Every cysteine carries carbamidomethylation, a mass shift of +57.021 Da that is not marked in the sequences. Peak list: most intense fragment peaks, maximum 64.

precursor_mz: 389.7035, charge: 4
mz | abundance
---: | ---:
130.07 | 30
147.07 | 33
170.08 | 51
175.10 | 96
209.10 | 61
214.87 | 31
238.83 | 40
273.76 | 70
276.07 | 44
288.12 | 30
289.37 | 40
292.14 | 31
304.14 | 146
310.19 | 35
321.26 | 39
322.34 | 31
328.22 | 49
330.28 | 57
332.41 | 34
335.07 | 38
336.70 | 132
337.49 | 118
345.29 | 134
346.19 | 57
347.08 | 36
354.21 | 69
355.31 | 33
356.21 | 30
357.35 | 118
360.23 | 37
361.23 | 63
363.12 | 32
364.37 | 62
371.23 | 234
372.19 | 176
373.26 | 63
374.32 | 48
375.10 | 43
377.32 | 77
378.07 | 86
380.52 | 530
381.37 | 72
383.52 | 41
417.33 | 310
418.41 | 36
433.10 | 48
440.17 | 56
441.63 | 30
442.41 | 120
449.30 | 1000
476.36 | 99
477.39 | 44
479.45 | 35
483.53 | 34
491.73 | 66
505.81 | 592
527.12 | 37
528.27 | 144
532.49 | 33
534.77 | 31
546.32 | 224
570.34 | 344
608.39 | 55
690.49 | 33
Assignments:
  175.10 y(1)
  304.14 y(2)
  380.52 b(10) 3+
  417.33 y(3)
  418.41 y(3) isotope
  449.30 b(8) 2+
  505.81 b(9) 2+
  546.32 y(4)
  570.34 b(10) 2+
First choice: THNMKDGIIELER
Conf.: 0.99
Formula: C65H110N20O22S
Precursor error: +1.6 ppm
Intensity explained: 49%
Bonds covered: 5 of 12
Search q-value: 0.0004
Species: Staphylococcus aureus
Observed mass: 1554.785 Da
Residues the ladder does not order: T1-I8

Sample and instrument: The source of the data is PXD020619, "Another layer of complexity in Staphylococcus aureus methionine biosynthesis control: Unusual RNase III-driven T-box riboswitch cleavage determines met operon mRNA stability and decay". The sample comes from Staphylococcus aureus subsp. aureus str. Newman. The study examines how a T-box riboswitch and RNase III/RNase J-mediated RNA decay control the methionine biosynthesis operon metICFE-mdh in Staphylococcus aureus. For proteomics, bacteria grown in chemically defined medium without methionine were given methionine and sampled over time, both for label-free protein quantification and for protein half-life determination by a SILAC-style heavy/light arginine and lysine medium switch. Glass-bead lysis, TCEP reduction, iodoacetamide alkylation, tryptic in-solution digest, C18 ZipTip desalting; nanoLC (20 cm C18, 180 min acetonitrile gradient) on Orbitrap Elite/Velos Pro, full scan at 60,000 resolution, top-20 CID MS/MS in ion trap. Protein cleavage by trypsin. Peptides were fragmented with CID. Expect fragment mass errors of up to 0.5 m/z.